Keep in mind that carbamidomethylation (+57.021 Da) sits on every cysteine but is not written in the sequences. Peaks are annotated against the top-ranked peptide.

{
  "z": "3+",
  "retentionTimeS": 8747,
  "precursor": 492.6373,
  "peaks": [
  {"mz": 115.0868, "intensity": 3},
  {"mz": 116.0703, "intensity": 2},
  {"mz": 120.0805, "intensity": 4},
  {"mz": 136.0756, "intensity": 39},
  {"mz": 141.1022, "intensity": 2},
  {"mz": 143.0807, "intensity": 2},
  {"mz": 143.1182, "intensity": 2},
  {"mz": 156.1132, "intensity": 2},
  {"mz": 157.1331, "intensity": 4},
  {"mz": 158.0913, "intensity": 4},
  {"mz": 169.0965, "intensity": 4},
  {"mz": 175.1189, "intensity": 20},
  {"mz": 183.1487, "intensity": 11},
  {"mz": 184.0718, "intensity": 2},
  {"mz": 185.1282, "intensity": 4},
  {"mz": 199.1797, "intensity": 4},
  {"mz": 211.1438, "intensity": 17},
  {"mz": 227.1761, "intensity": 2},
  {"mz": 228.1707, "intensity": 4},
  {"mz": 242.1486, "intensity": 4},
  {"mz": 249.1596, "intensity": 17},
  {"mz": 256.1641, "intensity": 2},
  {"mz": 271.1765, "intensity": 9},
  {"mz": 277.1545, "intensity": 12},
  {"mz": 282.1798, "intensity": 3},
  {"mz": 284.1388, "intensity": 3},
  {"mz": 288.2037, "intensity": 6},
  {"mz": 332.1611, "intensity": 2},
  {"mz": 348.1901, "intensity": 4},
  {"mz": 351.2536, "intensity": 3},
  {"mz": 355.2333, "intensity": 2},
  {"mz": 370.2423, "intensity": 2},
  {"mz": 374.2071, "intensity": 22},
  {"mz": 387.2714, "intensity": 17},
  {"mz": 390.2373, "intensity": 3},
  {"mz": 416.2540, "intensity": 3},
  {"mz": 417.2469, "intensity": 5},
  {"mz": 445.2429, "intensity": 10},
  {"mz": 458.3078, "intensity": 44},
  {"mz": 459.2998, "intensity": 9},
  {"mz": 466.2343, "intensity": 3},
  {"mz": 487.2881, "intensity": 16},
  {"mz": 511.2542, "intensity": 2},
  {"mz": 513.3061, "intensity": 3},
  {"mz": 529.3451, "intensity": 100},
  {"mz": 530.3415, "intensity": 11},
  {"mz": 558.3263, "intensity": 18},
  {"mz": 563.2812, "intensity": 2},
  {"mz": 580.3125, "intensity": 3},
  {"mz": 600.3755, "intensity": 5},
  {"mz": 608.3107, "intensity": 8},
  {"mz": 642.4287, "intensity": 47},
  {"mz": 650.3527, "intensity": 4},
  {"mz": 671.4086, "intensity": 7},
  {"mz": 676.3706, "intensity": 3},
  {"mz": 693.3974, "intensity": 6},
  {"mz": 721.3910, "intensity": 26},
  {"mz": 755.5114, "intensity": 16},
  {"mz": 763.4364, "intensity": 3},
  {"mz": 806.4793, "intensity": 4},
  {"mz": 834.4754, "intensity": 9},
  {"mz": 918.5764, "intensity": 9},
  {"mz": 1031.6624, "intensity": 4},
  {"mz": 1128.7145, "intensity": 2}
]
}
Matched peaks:
175.12  y1 +R
288.20  y2 +L
387.27  y3 +V
458.31  y4 +A
529.35  y5 +A
642.43  y6 +I
755.51  y7 +L
918.58  y8 +Y
1031.66  y9 +L
1128.71  y10 +P
600.38  y11^2 +A
277.15  b2 +IY
348.19  b3 +A
445.24  b4 +P
558.33  b5 +L
721.39  b6 +Y
834.48  b7 +L
158.09  y1-NH3
271.18  y2-NH3
370.24  y3-NH3
249.16  a2
417.25  a4
693.40  a6
806.48  a7
115.09  int(AA-CO)
141.10  int(AP-CO)
143.08  int(AA)
157.13  int(IA-CO)
169.10  int(AP)
183.15  int(PL-CO)
185.13  int(IA)
199.18  int(LI-CO)
211.14  int(PL)
227.18  int(LI)
242.15  int(AAV)
256.16  int(IAA)
282.18  int(APL)
332.16  int(YAP)
355.23  int(IAAV)
374.21  int(PLY)
390.24  int(LYL)
487.29  int(PLYL)
671.41  int(PLYLIA)
136.08  Imm-Y
First choice: IYAPLYLIAAVLR (0.99)
Modified residues: none; Elemental formula: C73H118N16O16; Calculated mass: 1474.8912 Da; Explained intensity: 88%; Bond coverage: 11 of 12; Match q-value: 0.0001; Taxon: Mus musculus; Precursor neutral mass: 1474.890 Da; Order taken from the database: I1-Y2

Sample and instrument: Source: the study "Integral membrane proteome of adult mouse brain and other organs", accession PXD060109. Sample source (organism): Mus musculus. The enzyme used for digestion was trypsin.